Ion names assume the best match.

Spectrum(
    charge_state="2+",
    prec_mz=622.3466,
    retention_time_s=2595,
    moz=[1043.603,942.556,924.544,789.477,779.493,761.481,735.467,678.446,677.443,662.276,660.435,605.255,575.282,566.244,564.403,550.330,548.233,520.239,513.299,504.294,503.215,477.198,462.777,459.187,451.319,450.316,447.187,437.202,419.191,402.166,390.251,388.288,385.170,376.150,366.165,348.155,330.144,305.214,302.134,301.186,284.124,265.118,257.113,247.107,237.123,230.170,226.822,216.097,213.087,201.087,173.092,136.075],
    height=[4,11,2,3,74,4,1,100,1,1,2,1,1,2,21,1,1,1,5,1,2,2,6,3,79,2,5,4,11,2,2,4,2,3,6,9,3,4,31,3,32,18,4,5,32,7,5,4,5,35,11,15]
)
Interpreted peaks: {"451.319": "y1+ +K(+304.21)", "564.403": "y2+ +L", "678.446": "y4+ +GG", "779.493": "y5+ +T", "390.251": "y5++", "942.556": "y6+ +Y", "1043.603": "y7+ +T", "201.087": "b2+ +AE", "302.134": "b3+ +T", "566.244": "b5+ +YT", "660.435": "y4-H2O+", "761.481": "y5-H2O+", "924.544": "y6-H2O+", "462.777": "y6-H2O++", "513.299": "y7-H2O++", "284.124": "b3-H2O+", "447.187": "b4-H2O+", "548.233": "b5-H2O+", "605.255": "b6-H2O+", "662.276": "b7-H2O+", "173.092": "a2+", "216.097": "internal TGG", "237.123": "internal TY-CO", "247.107": "internal TY-H2O", "265.118": "internal TY", "348.155": "internal TYT-H2O", "366.165": "internal TYT", "136.075": "immonium Y", "305.214": "tag ion"}
Candidates, best first:
1. AETYTGGLK(+304.21)	high
Elemental formula: C49[13C]7H91N11[15N]2O18; Precursor mass error: +0.5 ppm; Intensity explained: 88%; Bonds covered: 6 of 8; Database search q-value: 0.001; Neutral mass: 1242.679 Da

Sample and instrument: Enzymatic digestion was performed using trypsin. Recorded on Orbitrap Fusion Lumos.